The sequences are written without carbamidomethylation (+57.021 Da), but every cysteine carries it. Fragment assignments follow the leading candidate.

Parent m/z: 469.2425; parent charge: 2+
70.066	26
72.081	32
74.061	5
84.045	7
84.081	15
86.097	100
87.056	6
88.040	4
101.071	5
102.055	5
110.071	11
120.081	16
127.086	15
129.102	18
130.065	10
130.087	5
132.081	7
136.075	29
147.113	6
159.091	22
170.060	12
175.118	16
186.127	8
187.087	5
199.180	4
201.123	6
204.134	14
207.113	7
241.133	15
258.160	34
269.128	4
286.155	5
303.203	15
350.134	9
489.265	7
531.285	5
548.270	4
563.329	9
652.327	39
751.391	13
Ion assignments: 147.113 is y1 | 204.134 is y2 | 303.203 is y3 | 489.265 is y5 | 652.327 is y6 | 751.391 is y7 | 286.155 is b2 | 129.102 is y1-18 | 130.087 is y1-17 | 258.160 is a2 | 350.134 is int YAD | 72.081 is imm(V) | 84.081 is imm(K-17) | 88.040 is imm(D) | 136.075 is imm(Y) | 159.091 is imm(W)
Proposed peptides:
- WVYADVGK (prob. 99%)
Mods: none; Elemental formula: C45H64N10O12; Calculated mass: 936.4705 Da; Precursor mass error: -0.1 ppm; Explained intensity: 47%; Neutral mass: 936.470 Da; Order taken from the database: A4-D5

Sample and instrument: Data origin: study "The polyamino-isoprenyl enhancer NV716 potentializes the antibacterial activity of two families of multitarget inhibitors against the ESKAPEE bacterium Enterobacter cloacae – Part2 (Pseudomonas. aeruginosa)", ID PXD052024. The sample material stems from Pseudomonas aeruginosa BWHPSA046. The sample: strain: PAO1; material: total cell lysate; extract: streptavidin enrichment of desthiobiotin-clicked proteins. Proteolytic enzyme: trypsin. Data were collected on Q Exactive Plus. Fragment peaks have been charge-reduced to 1+ wherever their charge could be determined.